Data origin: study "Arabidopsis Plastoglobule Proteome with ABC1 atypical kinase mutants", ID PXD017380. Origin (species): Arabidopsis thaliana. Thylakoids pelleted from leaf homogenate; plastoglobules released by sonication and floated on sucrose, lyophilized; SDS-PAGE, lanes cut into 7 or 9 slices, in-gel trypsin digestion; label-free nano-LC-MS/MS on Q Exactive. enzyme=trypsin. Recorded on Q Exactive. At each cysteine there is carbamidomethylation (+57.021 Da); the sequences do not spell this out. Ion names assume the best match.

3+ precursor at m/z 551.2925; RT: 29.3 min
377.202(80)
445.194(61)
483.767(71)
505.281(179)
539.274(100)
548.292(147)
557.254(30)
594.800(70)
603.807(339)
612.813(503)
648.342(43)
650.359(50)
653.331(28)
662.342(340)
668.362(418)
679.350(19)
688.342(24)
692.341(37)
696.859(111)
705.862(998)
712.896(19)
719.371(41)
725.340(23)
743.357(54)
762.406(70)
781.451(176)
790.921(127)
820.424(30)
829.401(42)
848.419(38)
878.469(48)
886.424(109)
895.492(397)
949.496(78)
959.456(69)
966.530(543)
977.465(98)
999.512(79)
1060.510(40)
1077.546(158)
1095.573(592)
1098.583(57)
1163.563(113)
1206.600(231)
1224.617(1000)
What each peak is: 377.20 = y3, 445.19 = internal SVEE, 483.77 = y8++, 548.29 = y9++, 603.81 = y10-H2O++, 612.81 = y10++, 650.36 = y5-H2O, 653.33 = y11-H2O++, 662.34 = y11++, 668.36 = y5, 696.86 = y12-H2O++, 705.86 = y12++, 762.41 = y13++, 781.45 = y6, 790.92 = y14++, 878.47 = y7-NH3, 895.49 = y7, 949.50 = y8-NH3, 966.53 = y8, 1095.57 = y9, 1206.60 = y10-H2O, 1224.62 = y10
Peptide: AGISVEEANIYKETK (99%)
Modifications: none
Elemental formula: C72H118N18O26
Theoretical neutral mass: 1650.8465 Da
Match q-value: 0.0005
Neutral mass: 1650.856 Da
Order not shown by the fragments: Y11-K12, E13-K15
Likely co-fragmented peptide: VENIVVIGHSACGGIK (3+), giving 692.34 = y7, 829.40 = y8, 886.42 = y9, 999.51 = y10, 1098.58 = y11